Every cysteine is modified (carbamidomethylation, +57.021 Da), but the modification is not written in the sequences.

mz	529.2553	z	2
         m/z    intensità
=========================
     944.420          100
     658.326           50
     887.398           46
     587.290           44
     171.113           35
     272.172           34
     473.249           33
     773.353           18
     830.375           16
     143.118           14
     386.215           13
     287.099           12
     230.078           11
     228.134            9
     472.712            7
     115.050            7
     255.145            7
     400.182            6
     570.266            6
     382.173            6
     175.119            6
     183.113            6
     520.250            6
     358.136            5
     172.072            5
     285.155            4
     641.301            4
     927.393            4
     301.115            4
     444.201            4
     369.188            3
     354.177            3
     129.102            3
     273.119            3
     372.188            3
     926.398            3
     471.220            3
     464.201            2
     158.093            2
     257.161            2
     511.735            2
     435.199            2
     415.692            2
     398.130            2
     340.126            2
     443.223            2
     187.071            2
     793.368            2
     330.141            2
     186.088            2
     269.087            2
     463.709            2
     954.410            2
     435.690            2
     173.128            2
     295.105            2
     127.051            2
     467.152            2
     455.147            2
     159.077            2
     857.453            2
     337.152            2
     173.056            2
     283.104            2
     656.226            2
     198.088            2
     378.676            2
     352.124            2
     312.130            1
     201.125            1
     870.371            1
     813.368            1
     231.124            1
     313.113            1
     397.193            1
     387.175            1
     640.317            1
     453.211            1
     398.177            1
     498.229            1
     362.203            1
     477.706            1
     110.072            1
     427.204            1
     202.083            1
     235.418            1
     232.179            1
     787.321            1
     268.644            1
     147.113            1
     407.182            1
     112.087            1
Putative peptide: LGGGDANSNPR (confidence 99%)
Mass error: +1.1 ppm; Share of listed intensity explained: 89%; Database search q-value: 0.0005; Observed mass: 1056.496 Da
Marked peaks:
m/z 944.420: y(10)
m/z 658.326: y(6)
m/z 887.398: y(9)
m/z 587.290: y(5)
m/z 171.113: b(2)
m/z 272.172: y(2)
m/z 473.249: y(4)
m/z 773.353: y(7)
m/z 830.375: y(8)
m/z 143.118: a(2)
m/z 386.215: y(3)
m/z 287.099: int. GGGD
m/z 230.078: int. GGD
m/z 228.134: b(3)
m/z 472.712: y(10)^2
m/z 115.050: int. GG
m/z 255.145: y(2)-NH3
m/z 400.182: b(5)
m/z 570.266: y(5)-NH3
m/z 382.173: b(5)-H2O
m/z 175.119: y(1)
m/z 520.250: p-H2O^2
m/z 358.136: int. GDAN
m/z 172.072: int. GGG
m/z 285.155: b(4)
m/z 641.301: y(6)-NH3
m/z 927.393: y(10)-NH3
m/z 301.115: int. DAN
m/z 444.201: y(9)^2
m/z 369.188: y(3)-NH3
m/z 273.119: int. ANS
m/z 372.188: a(5)
m/z 471.220: b(6)
m/z 464.201: y(10)-NH3^2
m/z 158.093: y(1)-NH3
m/z 257.161: a(4)
m/z 435.199: y(9)-H2O^2
m/z 415.692: y(8)^2
m/z 443.223: a(6)
m/z 187.071: int. DA
m/z 186.088: int. AN
m/z 463.709: y(10)-H2O^2
m/z 435.690: y(9)-NH3^2
m/z 159.077: int. DA-CO
m/z 173.056: int. GD
m/z 870.371: y(9)-NH3
m/z 640.317: y(6)-H2O
m/z 453.211: b(6)-H2O
m/z 202.083: int. NS
m/z 407.182: y(8)-NH3^2
m/z 112.087: imm R-NH3

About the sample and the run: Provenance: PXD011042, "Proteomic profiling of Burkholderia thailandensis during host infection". The study covers Homo sapiens and Burkholderia thailandensis. Click reaction with biotin-alkyne and streptavidin enrichment; short SDS-PAGE lane cut into 10 bands, in-gel trypsin digestion; nanoLC C18 coupled to Q Exactive, data-dependent top-15, label-free spectral counting. Conditions of this sample: extract: total lysate (input); fraction: gel band 9. Digestion protease: trypsin. The instrument used was Q Exactive.